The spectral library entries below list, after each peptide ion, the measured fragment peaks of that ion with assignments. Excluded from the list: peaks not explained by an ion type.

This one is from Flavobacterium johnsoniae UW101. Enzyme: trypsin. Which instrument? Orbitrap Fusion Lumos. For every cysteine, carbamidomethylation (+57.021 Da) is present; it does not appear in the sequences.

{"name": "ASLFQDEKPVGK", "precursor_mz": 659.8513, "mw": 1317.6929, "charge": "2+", "peaks": [[120.0801, 29, "immonium F"], [129.1015, 30, "y1-H2O"], [147.1120, 14, "y1"], [159.0756, 16, "b2"], [186.1229, 10, "y2-H2O"], [204.1335, 47, "y2"], [233.1642, 19, "int(LF-CO)"], [254.1491, 89, "b3-H2O"], [261.1578, 7, "int(LF)"], [272.1597, 24, "b3"], [276.1333, 20, "int(FQ)"], [373.1343, 8, "int(QDE)"], [382.2442, 9, "y4-H2O"], [391.1599, 9, "int(FQD)"], [391.2338, 8, "a4"], [400.2540, 100, "y4"], [419.2279, 9, "b4"], [441.7364, 9, "y8-H2O^2"], [442.2280, 8, "y8-NH3^2"], [450.7414, 8, "y8^2"], [520.2027, 9, "int(FQDE)"], [524.2761, 36, "y9^2"], [528.3489, 22, "y5"], [580.8177, 16, "y10^2"], [624.3330, 14, "y11^2"], [639.3791, 8, "y6-H2O"], [657.3907, 29, "y6"], [754.4075, 7, "y7-H2O"], [772.4166, 65, "y7"], [882.4636, 14, "y8-H2O"], [883.4492, 48, "y8-NH3"], [900.4736, 50, "y8"], [1047.5403, 61, "y9"]]}
ID confidence: near certain

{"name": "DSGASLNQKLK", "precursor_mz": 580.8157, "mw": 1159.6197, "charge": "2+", "peaks": [[129.1017, 45, "y1-H2O"], [130.0855, 23, "y1-NH3"], [147.1122, 59, "y1"], [175.0706, 48, "a2"], [185.0547, 24, "b2-H2O"], [203.0655, 32, "b2"], [216.0975, 16, "int(SGA)"], [242.0769, 94, "b3-H2O"], [260.0870, 47, "b3"], [260.1959, 32, "y2"], [331.1243, 30, "b4"], [388.2911, 16, "y3"], [415.7556, 26, "y7^2"], [451.2775, 21, "y8^2"], [479.7876, 35, "y9^2"], [484.2847, 14, "int(LNQK)"], [613.3666, 14, "y5-NH3"], [630.3919, 59, "y5"], [743.4751, 44, "y6"], [813.4814, 24, "y7-NH3"], [830.5078, 100, "y7"], [901.5411, 25, "y8"], [958.5640, 49, "y9"], [1014.5245, 18, "b10"]]}
ID confidence: near certain

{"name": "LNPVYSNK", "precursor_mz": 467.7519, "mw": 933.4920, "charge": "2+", "peaks": [[129.1016, 34, "y1-H2O"], [130.0858, 7, "y1-NH3"], [136.0750, 10, "immonium Y"], [147.1121, 16, "y1"], [169.1328, 48, "int(PV-CO)"], [197.1280, 41, "int(PV)"], [200.1385, 21, "a2"], [211.1070, 42, "b2-NH3"], [228.1336, 48, "b2"], [244.1285, 5, "y2-NH3"], [251.1019, 8, "int(YS)"], [261.1549, 17, "y2"], [311.1681, 6, "int(NPV)"], [348.1870, 39, "y3"], [354.1888, 42, "y6^2"], [360.1897, 11, "int(PVY)"], [447.2227, 9, "int(PVYS)"], [493.2383, 9, "y4-H2O"], [494.2243, 9, "y4-NH3"], [511.2498, 86, "y4"], [610.3178, 34, "y5"], [689.3605, 9, "y6-H2O"], [690.3456, 7, "y6-NH3"], [707.3702, 100, "y6"]]}
ID confidence: near certain